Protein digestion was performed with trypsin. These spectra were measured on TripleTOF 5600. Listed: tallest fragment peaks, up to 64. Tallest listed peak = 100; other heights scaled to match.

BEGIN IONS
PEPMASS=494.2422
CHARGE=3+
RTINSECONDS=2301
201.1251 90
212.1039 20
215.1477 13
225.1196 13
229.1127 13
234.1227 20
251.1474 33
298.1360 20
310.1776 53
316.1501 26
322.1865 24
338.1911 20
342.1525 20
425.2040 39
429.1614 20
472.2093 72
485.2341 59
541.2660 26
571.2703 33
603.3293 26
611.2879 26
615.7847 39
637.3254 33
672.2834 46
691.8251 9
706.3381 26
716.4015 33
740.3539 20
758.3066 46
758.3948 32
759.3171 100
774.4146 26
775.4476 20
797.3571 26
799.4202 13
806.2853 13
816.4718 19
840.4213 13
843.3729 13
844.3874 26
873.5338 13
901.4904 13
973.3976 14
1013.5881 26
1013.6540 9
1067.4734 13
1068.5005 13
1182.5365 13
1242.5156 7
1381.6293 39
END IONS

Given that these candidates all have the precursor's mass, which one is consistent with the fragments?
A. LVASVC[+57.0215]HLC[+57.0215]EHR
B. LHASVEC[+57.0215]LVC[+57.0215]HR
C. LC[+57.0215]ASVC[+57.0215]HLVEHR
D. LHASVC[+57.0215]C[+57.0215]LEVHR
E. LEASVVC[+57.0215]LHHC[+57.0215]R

The answer is B.

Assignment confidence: almost certain
Identified fragments: 251.1474 = b2, 298.1360 = int SVE-18, 316.1501 = int SVE, 322.1865 = b3, 472.2093 = y3, 571.2703 = y4, 615.7847 = y10^2+, 637.3254 = b6, 797.3571 = b7, 844.3874 = y6